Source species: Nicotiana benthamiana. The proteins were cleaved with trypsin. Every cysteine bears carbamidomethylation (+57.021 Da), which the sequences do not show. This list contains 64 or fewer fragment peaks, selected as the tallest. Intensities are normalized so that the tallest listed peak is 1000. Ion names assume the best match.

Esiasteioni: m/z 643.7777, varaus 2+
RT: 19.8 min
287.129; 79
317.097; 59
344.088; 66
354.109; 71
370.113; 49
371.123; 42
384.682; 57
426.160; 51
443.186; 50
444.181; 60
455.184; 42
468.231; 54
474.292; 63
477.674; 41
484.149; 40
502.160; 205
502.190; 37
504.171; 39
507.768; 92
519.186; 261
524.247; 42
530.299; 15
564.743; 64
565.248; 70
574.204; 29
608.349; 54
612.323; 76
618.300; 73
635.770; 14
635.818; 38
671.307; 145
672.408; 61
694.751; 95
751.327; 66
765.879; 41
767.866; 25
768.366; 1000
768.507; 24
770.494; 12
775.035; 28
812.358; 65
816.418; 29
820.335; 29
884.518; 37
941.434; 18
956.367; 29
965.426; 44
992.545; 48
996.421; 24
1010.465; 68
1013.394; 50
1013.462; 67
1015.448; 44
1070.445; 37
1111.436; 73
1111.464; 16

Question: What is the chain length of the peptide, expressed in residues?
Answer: Number of residues: 11.

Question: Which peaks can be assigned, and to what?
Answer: 768.366 = y6, 519.186 = b5, 502.160 = b5-17, 671.307 = y5, 565.248 = y9^2 M+1, 1013.462 = y8, 751.327 = y6-17, 564.743 = y9^2, 384.682 = y6^2, 371.123 = b4-17, 524.247 = y4, 820.335 = b8, 996.421 = y8-17, 1111.464 = y9-17

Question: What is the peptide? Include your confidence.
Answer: GTDNMPFGYER
ID confidence: confident, 99%

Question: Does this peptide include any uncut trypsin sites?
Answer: Zero missed sites.